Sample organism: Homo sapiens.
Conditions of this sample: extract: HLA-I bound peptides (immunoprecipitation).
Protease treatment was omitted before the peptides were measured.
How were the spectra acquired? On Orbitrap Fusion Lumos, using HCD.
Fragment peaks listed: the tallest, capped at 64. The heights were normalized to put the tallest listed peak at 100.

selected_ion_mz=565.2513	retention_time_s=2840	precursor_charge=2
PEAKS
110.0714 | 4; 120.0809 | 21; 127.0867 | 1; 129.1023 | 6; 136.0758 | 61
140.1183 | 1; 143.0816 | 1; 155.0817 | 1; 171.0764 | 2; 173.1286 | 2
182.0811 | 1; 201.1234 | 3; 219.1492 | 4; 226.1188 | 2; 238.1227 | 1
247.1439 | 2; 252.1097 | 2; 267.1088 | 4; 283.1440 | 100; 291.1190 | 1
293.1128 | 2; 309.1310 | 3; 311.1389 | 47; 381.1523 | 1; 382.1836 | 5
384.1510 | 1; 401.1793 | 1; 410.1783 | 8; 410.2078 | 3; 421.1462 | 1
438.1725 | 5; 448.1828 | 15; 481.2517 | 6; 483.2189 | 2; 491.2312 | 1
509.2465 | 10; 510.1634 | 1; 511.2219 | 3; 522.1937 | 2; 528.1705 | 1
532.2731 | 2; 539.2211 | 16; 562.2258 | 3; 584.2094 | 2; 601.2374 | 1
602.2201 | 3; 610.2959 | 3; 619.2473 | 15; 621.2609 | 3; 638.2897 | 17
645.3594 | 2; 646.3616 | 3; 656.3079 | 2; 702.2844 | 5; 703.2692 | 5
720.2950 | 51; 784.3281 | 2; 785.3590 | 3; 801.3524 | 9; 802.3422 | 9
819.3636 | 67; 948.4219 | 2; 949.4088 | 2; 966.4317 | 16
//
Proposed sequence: YFVTGNHEY
Estimated confidence: confident
Calculated mass: 1128.4876 Da; Precursor error: +0.4 ppm; Matched intensity: 67%; Backbone bonds with an ion: 7 of 8; Protein's organism: Homo sapiens; Measured neutral mass: 1128.488 Da; Residues whose order the peaks leave open: H7-E8
Peak assignments: imm H (110.0714) | imm F (120.0809) | imm Y (136.0758) | int. VT-CO (173.1286) | y(1) (182.0811) | int. VT (201.1234) | int. FV-CO (219.1492) | int. FV (247.1439) | int. NH (252.1097) | int. HE (267.1088) | a(2) (283.1440) | y(2)-H2O (293.1128) | int. GNH (309.1310) | b(2) (311.1389) | int. NHE (381.1523) | y(7)-H2O++ (401.1793) | int. TGNH (410.1783) | b(3) (410.2078) | int. GNHE (438.1725) | y(3) (448.1828) | y(4) (562.2258) | y(5)-H2O (601.2374) | y(5)-NH3 (602.2201) | y(5) (619.2473) | y(6)-H2O (702.2844) | y(6)-NH3 (703.2692) | y(6) (720.2950) | b(8) (948.4219) | y(8)-NH3 (949.4088) | y(8) (966.4317)